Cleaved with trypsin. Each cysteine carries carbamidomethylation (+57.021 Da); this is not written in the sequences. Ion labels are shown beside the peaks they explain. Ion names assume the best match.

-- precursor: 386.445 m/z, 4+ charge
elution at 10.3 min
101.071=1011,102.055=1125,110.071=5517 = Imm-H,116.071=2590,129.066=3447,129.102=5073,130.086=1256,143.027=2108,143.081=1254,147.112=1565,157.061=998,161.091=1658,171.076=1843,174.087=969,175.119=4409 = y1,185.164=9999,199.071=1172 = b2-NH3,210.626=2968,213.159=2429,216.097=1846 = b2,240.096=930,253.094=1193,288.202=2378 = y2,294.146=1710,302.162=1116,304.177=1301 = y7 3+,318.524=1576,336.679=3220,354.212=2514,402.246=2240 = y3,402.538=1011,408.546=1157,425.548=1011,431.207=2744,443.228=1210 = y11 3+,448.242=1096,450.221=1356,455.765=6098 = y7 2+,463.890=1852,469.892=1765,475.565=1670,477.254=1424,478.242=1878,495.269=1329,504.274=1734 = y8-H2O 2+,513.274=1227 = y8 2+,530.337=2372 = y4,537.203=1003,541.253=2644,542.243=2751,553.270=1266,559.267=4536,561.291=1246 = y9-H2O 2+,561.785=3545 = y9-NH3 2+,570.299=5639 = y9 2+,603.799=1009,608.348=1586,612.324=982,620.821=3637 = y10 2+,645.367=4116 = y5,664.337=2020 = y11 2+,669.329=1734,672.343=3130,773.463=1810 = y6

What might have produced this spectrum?
TNSTNN[Deamidated]HKDKNLR
Posterior probability: 0.85
Also possible: TNSTN[Deamidated]NHKDKNLR, probability 0.15

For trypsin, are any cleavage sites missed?
n = 2; after K8 and K10.